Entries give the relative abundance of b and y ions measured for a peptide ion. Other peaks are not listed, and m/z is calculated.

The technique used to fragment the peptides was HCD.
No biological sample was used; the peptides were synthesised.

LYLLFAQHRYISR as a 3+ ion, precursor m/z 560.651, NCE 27
175.119 (2) (y1)
277.155 (25) (b2)
390.239 (11) (b3)
416.233 (2) (y6++)
480.262 (3) (y7++)
515.781 (9) (y8++)
538.298 (1) (y4)
589.315 (39) (y9++)
645.857 (51) (y10++)
694.399 (2) (y5)
702.399 (100) (y11++)
783.931 (25) (y12++)

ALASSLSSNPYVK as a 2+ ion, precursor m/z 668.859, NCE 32
147.113 (12) (y1)
185.128 (100) (b2)
246.181 (8) (y2)
256.166 (29) (b3)
343.198 (8) (b4)
409.245 (4) (y3)
430.230 (6) (b5)
506.297 (60) (y4)
543.314 (2) (b6)
576.798 (1) (y11++)
620.340 (11) (y5)
707.372 (27) (y6)
794.404 (94) (y7)
831.421 (2) (b9)
907.488 (50) (y8)
994.520 (45) (y9)
1081.552 (50) (y10)
1091.537 (2) (b11)
1152.589 (50) (y11)

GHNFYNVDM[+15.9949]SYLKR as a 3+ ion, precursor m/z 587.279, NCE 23
195.088 (83) (b2)
407.218 (33) (y6++)
652.819 (17) (y10++)
726.353 (33) (y11++)
733.305 (17) (b6)
783.375 (100) (y12++)